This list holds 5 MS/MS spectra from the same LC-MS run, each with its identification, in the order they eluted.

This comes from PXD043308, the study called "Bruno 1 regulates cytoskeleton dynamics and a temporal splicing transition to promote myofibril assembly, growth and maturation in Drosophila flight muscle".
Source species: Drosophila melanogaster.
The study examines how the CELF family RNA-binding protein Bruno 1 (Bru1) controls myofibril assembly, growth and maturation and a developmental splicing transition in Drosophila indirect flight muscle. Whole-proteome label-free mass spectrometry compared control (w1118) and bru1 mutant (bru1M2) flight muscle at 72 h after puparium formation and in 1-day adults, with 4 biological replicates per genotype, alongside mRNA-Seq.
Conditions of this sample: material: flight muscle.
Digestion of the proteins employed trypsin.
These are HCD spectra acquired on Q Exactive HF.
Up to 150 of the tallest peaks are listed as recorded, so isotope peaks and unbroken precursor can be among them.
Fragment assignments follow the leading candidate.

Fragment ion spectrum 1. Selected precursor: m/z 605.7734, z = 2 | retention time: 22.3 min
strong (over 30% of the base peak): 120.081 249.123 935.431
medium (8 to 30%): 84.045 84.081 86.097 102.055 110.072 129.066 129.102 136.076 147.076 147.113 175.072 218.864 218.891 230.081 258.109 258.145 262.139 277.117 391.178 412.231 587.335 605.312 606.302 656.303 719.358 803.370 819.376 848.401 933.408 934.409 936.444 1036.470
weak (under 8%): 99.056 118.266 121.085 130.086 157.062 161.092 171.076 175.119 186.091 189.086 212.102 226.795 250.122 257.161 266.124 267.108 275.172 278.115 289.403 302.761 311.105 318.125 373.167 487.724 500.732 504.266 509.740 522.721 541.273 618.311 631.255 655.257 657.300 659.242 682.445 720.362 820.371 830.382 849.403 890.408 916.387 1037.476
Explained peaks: 935.43 [y8]; 719.36 [y6]; 848.40 [y7]; 147.08 [a2]; 262.14 [y2]; 147.11 [y1]; 102.06 [Imm-E]; 84.08 [Imm-K-NH3]; 1036.47 [y9]; 84.05 [Imm-E-H2O]; 175.07 [b2]; 129.10 [y1-H2O]; 258.11 [b3-H2O]; 86.10 [Imm-L/I]; 391.18 [y3]; 720.36 [y6 iso1]; 849.40 [y7 iso1]; 504.27 [y4]; 130.09 [y1-NH3]; 830.38 [y7-H2O]; 509.74 [y9-H2O++]; 618.31 [y5]; 1037.48 [y9 iso1]; 373.17 [y3-H2O]; 157.06 [b2-H2O]
Assignment: SSTSETNLEDK
Assignment confidence: 99%

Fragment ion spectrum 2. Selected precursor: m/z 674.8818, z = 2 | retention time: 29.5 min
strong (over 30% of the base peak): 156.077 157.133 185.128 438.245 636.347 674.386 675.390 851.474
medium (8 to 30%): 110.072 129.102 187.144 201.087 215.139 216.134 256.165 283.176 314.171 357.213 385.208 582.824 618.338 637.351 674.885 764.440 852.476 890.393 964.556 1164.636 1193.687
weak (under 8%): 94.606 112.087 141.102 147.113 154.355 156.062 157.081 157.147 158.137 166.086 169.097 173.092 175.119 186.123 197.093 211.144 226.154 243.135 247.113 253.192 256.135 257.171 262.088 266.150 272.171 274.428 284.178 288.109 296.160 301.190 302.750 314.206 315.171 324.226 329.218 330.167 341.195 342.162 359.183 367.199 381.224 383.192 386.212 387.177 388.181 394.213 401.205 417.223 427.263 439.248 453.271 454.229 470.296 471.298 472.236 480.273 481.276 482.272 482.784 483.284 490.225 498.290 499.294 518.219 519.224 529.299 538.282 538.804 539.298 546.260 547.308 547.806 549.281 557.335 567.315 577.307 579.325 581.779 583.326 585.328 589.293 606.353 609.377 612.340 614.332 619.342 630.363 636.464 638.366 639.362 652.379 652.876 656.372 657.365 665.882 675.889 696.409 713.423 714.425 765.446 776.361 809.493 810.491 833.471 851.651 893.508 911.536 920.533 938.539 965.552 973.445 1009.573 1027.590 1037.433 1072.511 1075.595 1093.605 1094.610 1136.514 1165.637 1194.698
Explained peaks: 156.08 [y1]; 157.13 [a2]; 438.25 [y3]; 185.13 [b2]; 636.35 [y5]; 851.47 [y7]; 110.07 [Imm-H]; 385.21 [b4]; 256.17 [b3]; 674.89 [prec++]; 283.18 [int(PK(cam))]; 201.09 [int(AE)]; 964.56 [y8]; 764.44 [y6]; 314.17 [int(LAE)]; 852.48 [y7 iso1]; 215.14 [int(EL-CO)]; 582.82 [y10++]; 1164.64 [y10]; 637.35 [y5 iso1]; 1193.69 [b11]; 357.21 [b7++]; 216.13 [int(SK)]; 618.34 [y5-H2O]; 498.29 [b5]; 1165.64 [y10 iso1]; 470.30 [a5]; 583.33 [y10++ iso1]; 1093.61 [y9]; 481.28 [int(PTPK(cam))]; 1194.70 [b11 iso1]; 965.55 [y8 iso1]; 439.25 [y3 iso1]; 482.78 [y8++]; 1094.61 [y9 iso1]; 499.29 [b5 iso1]; 585.33 [b6]; 386.21 [b4 iso1]; 547.31 [y9++]; 833.47 [y7-H2O]; 173.09 [int(AE-CO)]; 765.45 [y6 iso1]; 630.36 [y11-H2O++]; 284.18 [int(PK(cam)) iso1]; 226.15 [int(KP)]; 341.20 [y2]; 539.30 [y4]; 157.08 [y1 iso1]; 401.21 [int(AELS)]; 665.88 [prec-H2O++]; 567.32 [b6-H2O]; 713.42 [b7]; 639.36 [y11++]; 329.22 [int(LSK)]; 243.14 [int(EL)]; 158.14 [a2 iso1]; 547.81 [y9++ iso1]; 483.28 [y8++ iso1]; 257.17 [b3 iso1]; 893.51 [b9-H2O]; 315.17 [int(LAE) iso1]; 619.34 [y5-H2O iso1]; 367.20 [b4-H2O]; 296.16 [int(PTP)]; 471.30 [a5 iso1]; 1075.60 [y9-H2O]; 330.17 [int(ELS)]
Assignment: ALAELSKPTPK(cam)H
Assignment confidence: 90%

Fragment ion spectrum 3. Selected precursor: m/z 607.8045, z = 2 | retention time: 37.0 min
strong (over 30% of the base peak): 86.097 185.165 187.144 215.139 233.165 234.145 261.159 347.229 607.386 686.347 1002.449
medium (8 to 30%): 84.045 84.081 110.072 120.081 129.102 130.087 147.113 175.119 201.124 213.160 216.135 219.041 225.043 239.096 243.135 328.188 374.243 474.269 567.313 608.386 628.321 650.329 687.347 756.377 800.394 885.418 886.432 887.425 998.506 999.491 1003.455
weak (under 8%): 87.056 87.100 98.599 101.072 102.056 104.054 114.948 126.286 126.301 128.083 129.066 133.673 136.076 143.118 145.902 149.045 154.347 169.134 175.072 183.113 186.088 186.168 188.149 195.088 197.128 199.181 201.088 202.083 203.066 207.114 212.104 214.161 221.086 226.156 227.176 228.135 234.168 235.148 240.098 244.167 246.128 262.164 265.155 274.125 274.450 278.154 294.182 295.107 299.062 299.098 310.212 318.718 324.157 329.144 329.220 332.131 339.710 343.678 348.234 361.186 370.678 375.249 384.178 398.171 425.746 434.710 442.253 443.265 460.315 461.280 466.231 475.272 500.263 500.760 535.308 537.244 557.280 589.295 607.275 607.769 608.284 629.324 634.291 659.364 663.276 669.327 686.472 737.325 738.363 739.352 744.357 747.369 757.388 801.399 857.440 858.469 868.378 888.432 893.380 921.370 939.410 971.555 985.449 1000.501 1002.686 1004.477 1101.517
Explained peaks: 86.10 [Imm-L/I]; 185.17 [a2]; 686.35 [y5]; 1002.45 [y8]; 1003.46 [y8 iso1]; 887.43 [y7]; 474.27 [y3]; 213.16 [b2]; 175.12 [y1]; 687.35 [y5 iso1]; 800.39 [y6]; 328.19 [b3]; 888.43 [y7 iso1]; 343.68 [y5++]; 361.19 [y2]; 589.30 [y4]; 186.17 [a2 iso1]; 669.33 [y5-NH3]; 1101.52 [y9]; 801.40 [y6 iso1]; 87.06 [Imm-N]; 475.27 [y3 iso1]; 87.10 [Imm-L/I iso1]; 214.16 [b2 iso1]
Assignment: LVDSNPDIE(cam)R
Assignment confidence: 90%

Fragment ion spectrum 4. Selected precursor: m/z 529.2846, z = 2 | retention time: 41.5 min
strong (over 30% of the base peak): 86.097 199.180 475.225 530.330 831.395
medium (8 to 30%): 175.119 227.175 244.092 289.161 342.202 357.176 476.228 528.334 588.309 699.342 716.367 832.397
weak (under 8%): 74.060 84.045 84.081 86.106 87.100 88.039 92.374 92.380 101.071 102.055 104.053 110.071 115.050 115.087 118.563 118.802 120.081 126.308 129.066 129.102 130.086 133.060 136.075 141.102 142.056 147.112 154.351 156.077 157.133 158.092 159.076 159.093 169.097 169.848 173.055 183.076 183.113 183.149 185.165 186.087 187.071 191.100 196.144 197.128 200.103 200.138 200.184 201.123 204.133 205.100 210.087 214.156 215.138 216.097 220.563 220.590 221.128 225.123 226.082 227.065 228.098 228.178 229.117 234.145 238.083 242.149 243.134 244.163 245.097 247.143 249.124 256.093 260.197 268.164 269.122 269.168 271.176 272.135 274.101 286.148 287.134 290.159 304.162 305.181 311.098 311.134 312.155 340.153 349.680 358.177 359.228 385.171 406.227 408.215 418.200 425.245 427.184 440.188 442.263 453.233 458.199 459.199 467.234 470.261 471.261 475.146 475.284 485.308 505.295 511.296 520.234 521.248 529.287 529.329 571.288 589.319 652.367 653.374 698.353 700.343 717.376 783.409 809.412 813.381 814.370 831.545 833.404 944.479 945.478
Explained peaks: 86.10 [Imm-L/I]; 199.18 [a2]; 475.23 [y5]; 831.40 [y8]; 588.31 [y6]; 227.18 [b2]; 716.37 [y7]; 832.40 [y8 iso1]; 289.16 [y3]; 244.09 [int(DQ)]; 175.12 [y1]; 699.34 [y7-NH3]; 476.23 [y5 iso1]; 357.18 [int(LDQ)]; 342.20 [b3]; 101.07 [Imm-Q]; 84.05 [Imm-E-H2O]; 944.48 [y9]; 470.26 [b4]; 200.18 [a2 iso1]; 717.38 [y7 iso1]; 418.20 [y4]; 158.09 [y1-NH3]; 229.12 [int(LD)]; 458.20 [y5-NH3]; 529.29 [prec++]; 814.37 [y8-NH3]; 87.10 [Imm-L/I iso1]; 698.35 [y7-H2O]; 945.48 [y9 iso1]; 833.40 [y8 iso2]; 88.04 [Imm-D]; 272.14 [y3-NH3]; 349.68 [y7-H2O++]; 201.12 [int(LD-CO)]; 102.06 [Imm-E]; 700.34 [y7-NH3 iso1]; 159.08 [int(GE-CO)]; 242.15 [int(QI)]; 813.38 [y8-H2O]; 187.07 [int(GE)]; 216.10 [int(DQ-CO)]; 228.18 [b2 iso1]; 453.23 [b4-NH3]; 214.16 [int(QI-CO)]; 471.26 [b4 iso1]; 245.10 [int(DQ) iso1]; 442.26 [a4]; 459.20 [y5-NH3 iso1]; 571.29 [y6-NH3]; 159.09 [y1-NH3 iso1]; 286.15 [y6-NH3++]; 115.05 [int(GG)]; 358.18 [int(LDQ) iso1]
Assignment: LLDQIGEGGR
Assignment confidence: 99%

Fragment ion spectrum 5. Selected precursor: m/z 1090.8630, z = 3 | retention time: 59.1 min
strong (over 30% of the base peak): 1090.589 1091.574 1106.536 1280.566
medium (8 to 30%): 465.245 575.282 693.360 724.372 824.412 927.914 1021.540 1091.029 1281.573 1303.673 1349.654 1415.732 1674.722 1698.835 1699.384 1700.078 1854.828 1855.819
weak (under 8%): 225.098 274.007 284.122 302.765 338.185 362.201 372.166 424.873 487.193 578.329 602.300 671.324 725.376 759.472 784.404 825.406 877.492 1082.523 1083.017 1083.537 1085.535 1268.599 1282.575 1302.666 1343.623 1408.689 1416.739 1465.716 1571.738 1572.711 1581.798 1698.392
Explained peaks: 1280.57 [y11]; 1106.54 [b10]; 824.41 [y7]; 1281.57 [y11 iso1]; 1698.84 [b16]; 1855.82 [y16 iso1]; 1854.83 [y16]; 927.91 [y16++]; 1415.73 [b13]; 1303.67 [b12 iso1]; 575.28 [int(PADYK)]; 693.36 [b6]; 465.25 [b4]; 284.12 [int(PAD)]; 578.33 [b5]; 1302.67 [b12]; 1571.74 [y13]; 1282.58 [y11 iso2]; 1416.74 [b13 iso1]; 1083.02 [y19++ iso1]; 602.30 [b11++]; 877.49 [b8]; 362.20 [y3]; 1082.52 [y19++]
Assignment: EVVHIDIANDPVLPADYKPDEDPTTYQSK isolated at M+1
Assignment confidence: 90%